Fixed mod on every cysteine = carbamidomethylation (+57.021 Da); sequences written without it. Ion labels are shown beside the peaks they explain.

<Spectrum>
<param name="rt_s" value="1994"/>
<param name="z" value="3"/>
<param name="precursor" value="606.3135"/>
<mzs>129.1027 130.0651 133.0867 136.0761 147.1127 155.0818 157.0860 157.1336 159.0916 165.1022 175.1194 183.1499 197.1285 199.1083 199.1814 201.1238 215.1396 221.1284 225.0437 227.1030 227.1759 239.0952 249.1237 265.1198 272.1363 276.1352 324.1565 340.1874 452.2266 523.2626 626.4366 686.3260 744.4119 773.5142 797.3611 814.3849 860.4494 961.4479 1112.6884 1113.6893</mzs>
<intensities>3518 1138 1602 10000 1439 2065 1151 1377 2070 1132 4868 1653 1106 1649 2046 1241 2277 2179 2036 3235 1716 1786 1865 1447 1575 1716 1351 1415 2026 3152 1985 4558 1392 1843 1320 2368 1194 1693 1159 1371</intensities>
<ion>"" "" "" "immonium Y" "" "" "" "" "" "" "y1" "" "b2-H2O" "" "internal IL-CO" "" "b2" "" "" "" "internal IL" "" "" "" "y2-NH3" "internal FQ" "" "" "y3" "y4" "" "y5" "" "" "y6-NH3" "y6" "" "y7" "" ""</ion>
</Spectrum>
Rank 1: LTAQDTILFQYAYNR - 99%
PTMs: none
Formula: C83H125N21O25
Mass error: +1.7 ppm
Share of listed intensity explained: 48%
Species: Nitrospira moscoviensis
Neutral mass: 1815.919 Da
Residues the ladder does not order: L1-T2, A3-L8, Y13-N14

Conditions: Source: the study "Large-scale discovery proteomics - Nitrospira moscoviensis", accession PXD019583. Species: Nitrospira moscoviensis. Recorded for this sample: strain: M-1; genome: NZ_CP011801.1; material: cells; medium: NOB mineral salts medium with nitrite; setting: membrane bioreactor, steady state; extract: membrane protein fraction (DDM solubilised). Enzyme used for proteolysis: trypsin. These spectra were measured on Q Exactive.